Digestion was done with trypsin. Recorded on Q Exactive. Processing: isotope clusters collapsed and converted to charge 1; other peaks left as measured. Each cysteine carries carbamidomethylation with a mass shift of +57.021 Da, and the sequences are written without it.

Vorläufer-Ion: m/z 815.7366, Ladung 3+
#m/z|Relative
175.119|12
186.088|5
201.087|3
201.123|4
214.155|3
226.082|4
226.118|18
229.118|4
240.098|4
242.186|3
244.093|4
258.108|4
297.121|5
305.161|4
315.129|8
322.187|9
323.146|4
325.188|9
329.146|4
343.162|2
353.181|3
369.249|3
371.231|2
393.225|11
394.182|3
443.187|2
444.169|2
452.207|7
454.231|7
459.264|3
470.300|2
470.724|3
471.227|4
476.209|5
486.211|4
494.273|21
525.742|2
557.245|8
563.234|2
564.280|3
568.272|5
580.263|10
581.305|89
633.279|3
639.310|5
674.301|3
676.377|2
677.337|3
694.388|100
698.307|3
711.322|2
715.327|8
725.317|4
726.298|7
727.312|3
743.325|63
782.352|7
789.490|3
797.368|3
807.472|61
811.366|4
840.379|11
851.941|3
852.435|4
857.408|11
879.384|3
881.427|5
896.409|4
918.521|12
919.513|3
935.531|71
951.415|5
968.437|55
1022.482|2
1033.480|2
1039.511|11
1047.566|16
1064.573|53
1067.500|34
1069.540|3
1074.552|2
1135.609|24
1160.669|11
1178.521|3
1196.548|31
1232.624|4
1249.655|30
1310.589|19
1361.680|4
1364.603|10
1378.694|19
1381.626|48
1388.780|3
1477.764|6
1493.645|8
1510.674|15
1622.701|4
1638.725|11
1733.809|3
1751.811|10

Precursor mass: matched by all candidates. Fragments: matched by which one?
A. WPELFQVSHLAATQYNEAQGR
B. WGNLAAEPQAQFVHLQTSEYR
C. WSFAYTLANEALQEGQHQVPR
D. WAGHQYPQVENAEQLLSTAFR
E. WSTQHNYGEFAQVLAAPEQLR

Chosen: D (WAGHQYPQVENAEQLLSTAFR). Matched b and y fragment ions: 1 for A, 3 for B, 1 for C, 26 for D and 2 for E.

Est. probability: 0.99
Peak labels:
ion	m/z
y6	694.39
y5	581.31
y8	935.53
b6	743.33
y7	807.47
b8	968.44
y9	1064.57
b12	1381.63
b9	1067.50
b10	1196.55
y11	1249.66
y10	1135.61
y4	494.27
b11	1310.59
y12	1378.69
int. PQ	226.12
b13	1510.67
y1	175.12
a9	1039.51
b14	1638.73
b7	840.38
y3	393.23
b5	580.26
b15	1751.81
b12-NH3	1364.60
int. PQV	325.19
y2	322.19
a6	715.33
b13-NH3	1493.65
int. ENA	315.13
b6-NH3	726.30
int. PQVE	454.23
b4	452.21
y13	1477.76
int. PQVENA	639.31
int. PQVEN	568.27
b8-NH3(2+)	476.21
int. NA	186.09
int. ENA-H2O	297.12
b8-NH3	951.42
int. EN-H2O	226.08
y2-NH3	305.16
y11-NH3	1232.62
int. GHQ	323.15
int. LS	201.12
int. EN	244.09
int. VE	229.12
int. GHQY	486.21
y12-NH3	1361.68
int. AEQ	329.15
int. EQ	258.11
int. EQ-H2O	240.10
b6-H2O	725.32
int. AE	201.09
int. AGHQ	394.18
b15-H2O	1733.81
y5-NH3	564.28
y15(2+)	851.94
y8-H2O(2+)	459.26
b5-NH3	563.23
int. ENAE	444.17
int. VEN	343.16
y6-H2O	676.38
b9-NH3(2+)	525.74
int. NAEQ	443.19